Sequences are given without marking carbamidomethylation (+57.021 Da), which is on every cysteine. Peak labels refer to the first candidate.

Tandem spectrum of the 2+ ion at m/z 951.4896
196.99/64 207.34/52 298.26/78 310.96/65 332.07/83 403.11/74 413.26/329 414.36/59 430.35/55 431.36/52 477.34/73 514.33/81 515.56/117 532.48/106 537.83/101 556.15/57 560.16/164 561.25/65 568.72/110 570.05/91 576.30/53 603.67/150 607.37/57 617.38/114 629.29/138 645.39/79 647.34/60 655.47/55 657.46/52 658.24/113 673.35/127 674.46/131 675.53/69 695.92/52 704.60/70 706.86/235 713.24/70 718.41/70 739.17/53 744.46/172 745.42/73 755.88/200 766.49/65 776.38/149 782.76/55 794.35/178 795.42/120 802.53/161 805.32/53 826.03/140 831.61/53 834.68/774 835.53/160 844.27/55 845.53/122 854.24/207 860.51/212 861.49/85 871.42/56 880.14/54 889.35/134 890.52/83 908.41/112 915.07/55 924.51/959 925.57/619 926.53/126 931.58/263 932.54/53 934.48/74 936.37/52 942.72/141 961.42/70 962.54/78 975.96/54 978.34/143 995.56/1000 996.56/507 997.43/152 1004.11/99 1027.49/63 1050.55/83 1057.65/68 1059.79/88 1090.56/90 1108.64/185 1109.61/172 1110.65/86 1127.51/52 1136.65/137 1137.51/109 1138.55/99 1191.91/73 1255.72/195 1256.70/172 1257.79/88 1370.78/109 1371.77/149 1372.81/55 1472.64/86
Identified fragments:
* 607.37 = y5
* 924.51 = y8
* 995.56 = y9
* 1108.64 = y10
* 1255.72 = y11
* 1370.78 = y12
* 834.68 = y15²⁺
* 332.07 = b3
* 647.34 = b6
* 794.35 = b7
* 413.26 = b4-H2O
* 514.33 = b5-H2O
* 629.29 = b6-H2O
* 776.38 = b7-H2O
* 1057.65 = b10-H2O
* 766.49 = a7
* 942.72 = precursor-H2O²⁺
* 414.36 = b4-H2O M+1
* 925.57 = y8 M+1
* 996.56 = y9 M+1
* 1256.70 = y11 M+1
Assignment: SFPVTDFIAPGYSM(+15.99)IIK
Probability: 98%
Other contenders: none in contention
Chemical formula: C90H136N18O25S
Mass error: +0.1 ppm
Matched intensity: 43%
Taxon: Homo sapiens
Neutral mass: 1900.965 Da
Peptide ends: one end was not made by the enzyme

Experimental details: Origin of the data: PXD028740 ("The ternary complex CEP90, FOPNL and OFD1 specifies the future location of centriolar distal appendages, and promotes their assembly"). Organism of origin: Homo sapiens. Conditions of this sample: strain: HEK293 Flp-In T-REx; material: centrosome-nucleus complexes; extract: streptavidin pull-down (BioID). Digestion protease: trypsin. Instrument: Orbitrap Fusion; fragmentation: CID. The fragment scans are low resolution (about ±0.5 m/z).